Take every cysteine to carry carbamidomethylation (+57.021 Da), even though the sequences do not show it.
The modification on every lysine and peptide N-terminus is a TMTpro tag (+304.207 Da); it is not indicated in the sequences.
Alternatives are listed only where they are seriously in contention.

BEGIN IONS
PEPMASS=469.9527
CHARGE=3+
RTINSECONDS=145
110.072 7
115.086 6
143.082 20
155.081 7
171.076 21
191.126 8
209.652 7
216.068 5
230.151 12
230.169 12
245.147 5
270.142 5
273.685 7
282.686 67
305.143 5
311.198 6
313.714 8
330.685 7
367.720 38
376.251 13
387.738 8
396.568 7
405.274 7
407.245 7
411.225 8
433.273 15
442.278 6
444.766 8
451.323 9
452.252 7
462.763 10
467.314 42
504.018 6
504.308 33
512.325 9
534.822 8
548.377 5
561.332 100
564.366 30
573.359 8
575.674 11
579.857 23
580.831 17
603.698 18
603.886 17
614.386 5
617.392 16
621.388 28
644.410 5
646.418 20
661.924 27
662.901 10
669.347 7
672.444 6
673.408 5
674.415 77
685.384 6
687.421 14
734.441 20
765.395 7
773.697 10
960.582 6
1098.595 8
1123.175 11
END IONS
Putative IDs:
1. GAAGLP(ox)GP(ox)K - probable
Mods: oxidation on P6 and oxidation on P8; Molecular formula: C50[13C]14H108N12[15N]4O18; Calculated mass: 1406.8379 Da; Protein: Collagen alpha-1(I) chain (COL1A1, P02452); Protein positions: 734-742; Protein's organism: Homo sapiens; Observed mass: 1406.836 Da; Order taken from the database: G1-A2
Ion assignments:
b4	561.332
b5	674.415
y2++	282.686
y4++	367.720
b3	504.308
y2	564.366
y3	621.388
int P(ox)G	171.076
a5	646.418
int AA	143.082
y4	734.441
b2	433.273
y1	451.323
a2	405.274
int AA-CO	115.086
y3++	311.198

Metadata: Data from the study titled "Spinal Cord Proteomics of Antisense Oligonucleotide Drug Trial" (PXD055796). The sample was obtained from Homo sapiens. Recorded for this sample: run type: fraction series; material: spinal cord tissue; extract: high-pH reversed-phase peptide fraction; fraction: 06. The digest was prepared with trypsin. Mass spectrometer Orbitrap Astral, fragmentation HCD.